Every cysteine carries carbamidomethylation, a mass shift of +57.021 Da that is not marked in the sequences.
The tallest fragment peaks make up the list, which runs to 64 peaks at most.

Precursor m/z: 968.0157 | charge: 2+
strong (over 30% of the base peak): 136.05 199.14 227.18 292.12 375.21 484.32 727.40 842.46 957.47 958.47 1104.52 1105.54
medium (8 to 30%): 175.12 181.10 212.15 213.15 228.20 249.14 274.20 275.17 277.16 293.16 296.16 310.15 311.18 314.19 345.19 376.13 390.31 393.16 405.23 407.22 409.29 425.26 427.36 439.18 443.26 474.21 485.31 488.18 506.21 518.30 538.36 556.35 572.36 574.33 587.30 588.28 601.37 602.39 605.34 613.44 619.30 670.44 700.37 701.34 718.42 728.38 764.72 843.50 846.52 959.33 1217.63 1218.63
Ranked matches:
* LLYQTVLFDDGGEPIVR	very strong
Modifications: none
Chemical formula: C89H139N21O27
Monoisotopic mass: 1934.0149 Da
Precursor mass error: +1.0 ppm
Backbone bonds with an ion: 14 of 16
Protein: L,D-transpeptidase family protein (N4G62_00290, A0ABU5LKL5)
Protein positions: 425-441
Neutral mass: 1934.017 Da
Peak identities: 136.05 [immonium Y], 175.12 [y1+], 199.14 [a2+], 227.18 [b2+], 274.20 [y2+], 390.31 [b3+], 484.32 [y4+], 485.31 [y4+ isotope], 518.30 [b4+], 601.37 [b5-H2O+], 613.44 [y5+], 619.30 [b5+], 670.44 [y6+], 700.37 [b6-H2O+], 718.42 [b6+], 727.40 [y7+], 728.38 [y7+ isotope], 842.46 [y8+], 843.50 [y8+ isotope], 957.47 [y9+], 958.47 [y9+ isotope], 1104.52 [y10+], 1105.54 [y10+ isotope], 1217.63 [y11+], 1218.63 [y11+ isotope]

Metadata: Species in the dataset: Rhizobium sp. Leaf68 and Sphingomonas sp. Leaf257. Proteolysis was carried out with trypsin. The peptide ions were fragmented by HCD; the mass spectrometer was Orbitrap Fusion. Fragments were measured at unit resolution, so match them within 0.5 m/z.